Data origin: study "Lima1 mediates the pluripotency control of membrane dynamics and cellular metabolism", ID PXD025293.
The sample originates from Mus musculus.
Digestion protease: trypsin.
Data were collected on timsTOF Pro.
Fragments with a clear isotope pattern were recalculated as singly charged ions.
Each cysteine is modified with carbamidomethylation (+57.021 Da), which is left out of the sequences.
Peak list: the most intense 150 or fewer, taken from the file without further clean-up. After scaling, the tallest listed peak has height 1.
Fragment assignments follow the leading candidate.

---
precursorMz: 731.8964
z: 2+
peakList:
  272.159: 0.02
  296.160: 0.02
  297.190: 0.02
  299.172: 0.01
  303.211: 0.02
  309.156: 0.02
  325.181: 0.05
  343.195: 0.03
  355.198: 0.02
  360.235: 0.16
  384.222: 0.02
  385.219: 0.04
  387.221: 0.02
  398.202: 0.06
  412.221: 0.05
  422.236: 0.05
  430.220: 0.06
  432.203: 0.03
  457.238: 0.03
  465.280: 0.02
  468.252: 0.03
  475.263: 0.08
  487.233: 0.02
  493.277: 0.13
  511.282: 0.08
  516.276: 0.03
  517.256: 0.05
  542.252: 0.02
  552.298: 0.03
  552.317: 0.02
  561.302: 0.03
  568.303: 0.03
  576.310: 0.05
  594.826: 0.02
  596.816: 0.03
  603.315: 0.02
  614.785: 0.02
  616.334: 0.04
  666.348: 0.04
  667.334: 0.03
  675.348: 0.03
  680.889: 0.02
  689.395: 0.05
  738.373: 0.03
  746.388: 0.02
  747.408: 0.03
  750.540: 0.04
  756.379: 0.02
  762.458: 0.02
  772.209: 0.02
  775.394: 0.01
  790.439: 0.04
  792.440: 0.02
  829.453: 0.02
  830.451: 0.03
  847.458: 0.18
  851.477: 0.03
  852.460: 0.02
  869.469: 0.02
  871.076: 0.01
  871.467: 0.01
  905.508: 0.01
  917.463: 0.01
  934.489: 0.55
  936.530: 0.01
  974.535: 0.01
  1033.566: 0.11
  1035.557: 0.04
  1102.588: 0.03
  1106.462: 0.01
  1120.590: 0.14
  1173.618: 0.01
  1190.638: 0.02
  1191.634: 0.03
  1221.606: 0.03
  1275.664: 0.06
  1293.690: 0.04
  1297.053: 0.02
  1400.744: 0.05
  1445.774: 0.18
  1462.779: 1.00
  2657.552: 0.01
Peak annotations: y2 +KR = 303.211, y3 +G = 360.235, y4 +N[Deamidated] = 475.263, y5 +T = 576.310, y6 +I = 689.395, y7 +T = 790.439, y8 +G = 847.458, y9 +S = 934.489, y10 +V = 1033.566, y11 +S = 1120.590, y12 +A = 1191.634, y14++ +GT = 675.348, b3 +LGT = 272.159, b4 +A = 343.195, b5 +S = 430.220, b7 +VS = 616.334, y8-H2O = 829.453, y8-NH3 = 830.451, y9-NH3 = 917.463, y11-H2O = 1102.588, y11-NH3++ = 552.298, y12-H2O = 1173.618, y13-NH3 = 1275.664, y14-H2O++ = 666.348, b4-H2O = 325.181, b5-H2O = 412.221, b6-H2O = 511.282, b9-H2O = 756.379, b10-H2O = 869.469, prec = 1462.779
Rank 1: LGTASVSGTITN[Deamidated]GKR
How sure: 99%
Lower-ranked matches: nothing close
Elemental formula: C60H107N19O23
Monoisotopic mass: 1461.7787 Da
Explained intensity: 66%
Backbone bonds with an ion: 12 of 14
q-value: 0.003
Protein match: p21-activated protein kinase-interacting protein 1 (Pak1ip1, Q9DCE5)
Residues: 192-206
Organism: Mus musculus
Observed mass: 1461.778 Da